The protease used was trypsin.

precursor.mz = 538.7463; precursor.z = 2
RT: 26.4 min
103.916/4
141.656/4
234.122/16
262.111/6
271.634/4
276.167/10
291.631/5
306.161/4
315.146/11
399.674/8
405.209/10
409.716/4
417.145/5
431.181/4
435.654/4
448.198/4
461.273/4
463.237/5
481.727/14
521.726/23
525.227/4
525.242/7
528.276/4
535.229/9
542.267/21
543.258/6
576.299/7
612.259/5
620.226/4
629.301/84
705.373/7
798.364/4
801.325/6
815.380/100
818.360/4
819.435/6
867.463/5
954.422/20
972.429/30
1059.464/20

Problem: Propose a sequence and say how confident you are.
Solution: NFWSHETR - 99%

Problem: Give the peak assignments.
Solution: y2 (276.167), y3 (405.209), y4 (542.267), y4^2 (271.634), y5 (629.301), y6 (815.380), y7^2 (481.727), b3 (448.198), b4 (535.229), b6 (801.325), y4-17 (525.242), y6-17^2 (399.674), a2 (234.122)

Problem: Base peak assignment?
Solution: For m/z 815.380, the assignment is y6: the last 6 residues (WSHETR), charge 1+.

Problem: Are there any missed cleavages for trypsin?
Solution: No missed cleavages.

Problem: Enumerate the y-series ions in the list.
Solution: y2, y3, y4, y5, y6 and y7.